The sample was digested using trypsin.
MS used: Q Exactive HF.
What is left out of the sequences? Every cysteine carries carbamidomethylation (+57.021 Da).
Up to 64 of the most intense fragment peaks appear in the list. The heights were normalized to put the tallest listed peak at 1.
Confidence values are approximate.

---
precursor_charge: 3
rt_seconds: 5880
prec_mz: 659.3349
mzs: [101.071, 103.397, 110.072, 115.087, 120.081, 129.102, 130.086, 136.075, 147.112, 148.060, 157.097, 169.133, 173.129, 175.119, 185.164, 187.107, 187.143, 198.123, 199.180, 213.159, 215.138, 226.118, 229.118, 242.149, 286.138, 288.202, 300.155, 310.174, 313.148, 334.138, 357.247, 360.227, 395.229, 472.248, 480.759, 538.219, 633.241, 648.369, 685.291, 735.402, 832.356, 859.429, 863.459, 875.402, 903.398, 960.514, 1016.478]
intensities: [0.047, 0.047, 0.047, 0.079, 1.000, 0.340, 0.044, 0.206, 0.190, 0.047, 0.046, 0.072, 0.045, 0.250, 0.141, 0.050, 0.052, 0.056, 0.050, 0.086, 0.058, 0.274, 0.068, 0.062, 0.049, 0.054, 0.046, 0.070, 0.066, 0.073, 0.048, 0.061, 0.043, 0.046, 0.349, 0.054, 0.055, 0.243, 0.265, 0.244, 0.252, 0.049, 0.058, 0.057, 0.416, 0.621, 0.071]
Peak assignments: 147.112: y1+, 310.174: y2+, 648.369: y5+, 735.402: y6+, 863.459: y7+, 960.514: y8+, 480.759: y8++, 538.219: b5+, 685.291: b6+, 832.356: b7+, 903.398: b8+, 1016.478: b9+, 129.102: y1-H2O+, 130.086: y1-NH3+, 472.248: y8-NH3++, 875.402: a8+, 198.123: internal PQ-CO, 226.118: internal PQ, 242.149: internal QL, 313.148: internal PQS, 334.138: internal GEF, 101.071: immonium Q, 110.072: immonium H, 120.081: immonium F, 136.075: immonium Y
Proposed sequence: VHDGEFFALPQSPQLYK
Chance of being right: 99%
Formula: C93H134N22O26 | Share of listed intensity explained: 77% | Cleavages seen: 10 of 16 | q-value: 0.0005 | Residues the ladder does not order: V1-E5, P13-L15